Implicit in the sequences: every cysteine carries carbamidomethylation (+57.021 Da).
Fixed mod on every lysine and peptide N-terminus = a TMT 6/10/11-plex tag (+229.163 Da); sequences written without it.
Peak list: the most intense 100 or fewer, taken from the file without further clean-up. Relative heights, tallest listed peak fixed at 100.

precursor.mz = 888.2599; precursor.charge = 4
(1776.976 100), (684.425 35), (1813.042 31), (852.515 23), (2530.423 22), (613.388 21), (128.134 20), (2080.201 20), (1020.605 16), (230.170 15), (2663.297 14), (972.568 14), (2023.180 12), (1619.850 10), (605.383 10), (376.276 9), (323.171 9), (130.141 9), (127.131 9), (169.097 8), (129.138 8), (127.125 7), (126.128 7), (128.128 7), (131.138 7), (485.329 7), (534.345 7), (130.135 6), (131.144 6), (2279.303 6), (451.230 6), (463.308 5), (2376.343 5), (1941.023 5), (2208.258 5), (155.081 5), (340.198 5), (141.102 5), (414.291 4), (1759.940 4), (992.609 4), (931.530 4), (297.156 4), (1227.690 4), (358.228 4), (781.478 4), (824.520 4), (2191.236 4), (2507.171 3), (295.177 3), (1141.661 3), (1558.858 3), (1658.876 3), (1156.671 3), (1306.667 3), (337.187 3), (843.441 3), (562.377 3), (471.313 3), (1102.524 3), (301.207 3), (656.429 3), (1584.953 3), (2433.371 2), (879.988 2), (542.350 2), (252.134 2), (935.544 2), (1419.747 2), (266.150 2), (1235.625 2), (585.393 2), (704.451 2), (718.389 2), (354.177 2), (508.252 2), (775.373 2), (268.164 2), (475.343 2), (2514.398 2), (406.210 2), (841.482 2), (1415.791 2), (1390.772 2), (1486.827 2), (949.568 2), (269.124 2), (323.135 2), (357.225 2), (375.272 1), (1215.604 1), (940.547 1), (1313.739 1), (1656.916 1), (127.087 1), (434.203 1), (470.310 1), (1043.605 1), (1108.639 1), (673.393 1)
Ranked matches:
* ALAQAPAPAPGPAQGPLPMKSPAPGNVAASK - 99%
PTMs: only the fixed ones
Monoisotopic mass: 3549.0110 Da
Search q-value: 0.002
Source protein: Specifically androgen-regulated gene protein (SARG, Q9BW04)
Residues: 409-439
Residues the ladder does not order: P16-L17, P18-M19, S21-P22, P24-N26
Fragment matches:
126.128  tag reporter
127.087  int(PG-CO)
127.125  tag reporter
127.131  tag reporter
128.128  tag reporter
128.134  tag reporter
129.138  tag reporter
130.135  tag reporter
130.141  tag reporter
131.138  tag reporter
131.144  tag reporter
141.102  int(AP-CO)
155.081  int(PG)
169.097  int(AP)
230.170  whole tag
252.134  int(PGP)
266.150  int(PAP)
268.164  int(GPL)
269.124  int(PGN)
297.156  int(QAP)
301.207  b1
323.171  int(PAPG)
337.187  int(APAP)
354.177  int(GPAQ)
376.276  y1
414.291  b2
451.230  int(PGPAQ)
463.308  y2
485.329  b3
508.252  int(PGPAQG)
534.345  y3
542.350  int(KSP)
585.393  a4
605.383  y4
613.388  b4
656.429  a5
673.393  int(PMKS)
684.425  b5
704.451  y5
781.478  b6
824.520  a7
841.482  int(PMKSPA)
852.515  b7
949.568  b8
972.568  y8
992.609  a9
1020.605  b9
1043.605  y9
1156.671  b11-H2O
1227.690  y11
1584.953  y12
1813.042  y14
2023.180  y16
2080.201  y17
2191.236  y18-NH3
2208.258  y18
2279.303  y19
2376.343  y20
2433.371  y21
2530.423  y22

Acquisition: Taxonomy: Homo sapiens. Sample conditions: material: esophageal biopsy; multiplexed: Barrett's esophagus, paired adjacent normal and non-Barrett's control biopsies. Protease used: trypsin. Spectrometer: Q Exactive HF-X. Peaks come from MaxQuant's processed lists, in which most multiply charged fragments are given as 1+.